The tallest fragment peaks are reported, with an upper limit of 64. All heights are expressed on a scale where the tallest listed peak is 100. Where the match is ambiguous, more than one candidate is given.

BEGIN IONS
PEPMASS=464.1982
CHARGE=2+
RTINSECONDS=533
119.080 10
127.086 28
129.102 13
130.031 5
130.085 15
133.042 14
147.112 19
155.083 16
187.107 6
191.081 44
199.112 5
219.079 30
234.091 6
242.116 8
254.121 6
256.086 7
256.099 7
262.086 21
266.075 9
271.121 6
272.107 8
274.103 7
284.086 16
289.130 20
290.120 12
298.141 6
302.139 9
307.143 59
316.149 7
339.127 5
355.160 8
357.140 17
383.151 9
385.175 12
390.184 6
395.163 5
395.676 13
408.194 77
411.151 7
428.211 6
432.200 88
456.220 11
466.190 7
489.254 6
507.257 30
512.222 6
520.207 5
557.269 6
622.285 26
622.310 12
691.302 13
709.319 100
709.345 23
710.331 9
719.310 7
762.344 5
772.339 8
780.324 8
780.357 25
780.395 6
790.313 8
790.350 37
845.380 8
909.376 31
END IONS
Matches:
1) M(+15.99)ASDVTC(+57.02)K - near certain
Error: -2.1 ppm | Intensity explained: 65% | Cleavages seen: 7 of 7 | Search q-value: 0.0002 | Order taken from the database: none
Ions assigned: y1-H2O = 129.10 | y1-NH3 = 130.09 | Imm-C(cam) = 133.04 | y1 = 147.11 | b2-CH4SO = 155.08 | a2 = 191.08 | b2 = 219.08 | internal TC(+57.02)-CO = 234.09 | internal TC(+57.02) = 262.09 | internal ASD = 274.10 | y2-H2O = 289.13 | y2-NH3 = 290.12 | internal DVT-H2O = 298.14 | y2 = 307.14 | internal DVT = 316.15 | y6²⁺ = 355.16 | b4-CH4SO = 357.14 | y3-H2O = 390.18 | y3 = 408.19 | precursor-CH4SO²⁺ = 432.20 | y4-H2O = 489.25 | y4 = 507.26 | b5 = 520.21 | y5 = 622.29 | y6-H2O = 691.30 | y6 = 709.32 | y7-H2O = 762.34 | y7 = 780.36

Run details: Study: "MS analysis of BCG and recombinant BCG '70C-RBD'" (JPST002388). Recorded for this sample: organism: Mycobacterium bovis BCG; medium: Sauton medium; extract: SDS-PAGE gel band, in-gel trypsin digest. Proteins were proteolysed with trypsin. MS used: TripleTOF 5600.